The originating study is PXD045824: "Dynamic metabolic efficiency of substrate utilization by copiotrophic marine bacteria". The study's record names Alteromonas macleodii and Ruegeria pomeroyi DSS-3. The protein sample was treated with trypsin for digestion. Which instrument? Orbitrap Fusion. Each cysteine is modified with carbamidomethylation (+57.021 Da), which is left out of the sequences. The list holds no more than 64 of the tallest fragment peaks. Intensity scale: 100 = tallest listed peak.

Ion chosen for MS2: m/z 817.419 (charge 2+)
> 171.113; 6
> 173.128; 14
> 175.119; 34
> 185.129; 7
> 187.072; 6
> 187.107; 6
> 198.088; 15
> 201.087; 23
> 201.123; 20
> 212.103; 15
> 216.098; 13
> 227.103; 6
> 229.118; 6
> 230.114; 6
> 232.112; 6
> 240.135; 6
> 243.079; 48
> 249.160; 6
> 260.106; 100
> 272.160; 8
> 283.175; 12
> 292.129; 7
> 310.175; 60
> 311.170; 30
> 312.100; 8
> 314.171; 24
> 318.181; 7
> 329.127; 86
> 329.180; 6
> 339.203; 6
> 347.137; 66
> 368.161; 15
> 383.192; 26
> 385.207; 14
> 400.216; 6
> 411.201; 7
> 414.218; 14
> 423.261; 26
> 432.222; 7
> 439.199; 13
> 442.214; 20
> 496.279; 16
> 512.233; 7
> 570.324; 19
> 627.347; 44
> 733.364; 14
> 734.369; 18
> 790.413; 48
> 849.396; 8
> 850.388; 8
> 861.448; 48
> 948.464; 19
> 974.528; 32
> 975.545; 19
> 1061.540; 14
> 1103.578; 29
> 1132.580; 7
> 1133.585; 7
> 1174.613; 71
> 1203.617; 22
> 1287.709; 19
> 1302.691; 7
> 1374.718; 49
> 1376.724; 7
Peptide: MQSIAELAYGFIYK (confident, 99%)
PTMs: none; Chemical formula: C77H116N16O21S; Theoretical neutral mass: 1632.8222 Da; Intensity explained: 74%; Cleavages seen: 11 of 13; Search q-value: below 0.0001; Protein match: ATP synthase subunit a (atpB, Q5LNG9); Location: 73-86; Neutral mass: 1632.823 Da; Stretches of unproven order: M1-Q2, Y13-K14
Peak assignments: internal SI-CO 173.13 | internal IA 185.13 | internal QS-H2O 198.09 | internal AE 201.09 | internal SI 201.12 | internal QS 216.10 | a2 232.11 | b2-NH3 243.08 | b2 260.11 | internal SIA 272.16 | internal AYG 292.13 | y2 310.18 | internal QSI-H2O 311.17 | internal IAE 314.17 | internal GFI 318.18 | b3-H2O 329.13 | internal QSI 329.18 | b3 347.14 | internal YGF 368.16 | internal AELA 385.21 | internal QSIA 400.22 | y3 423.26 | internal AYGF 439.20 | b4-H2O 442.21 | y4 570.32 | y5 627.35 | y6 790.41 | y7 861.45 | y8 974.53 | y9 1103.58 | y10 1174.61 | y11 1287.71 | y12 1374.72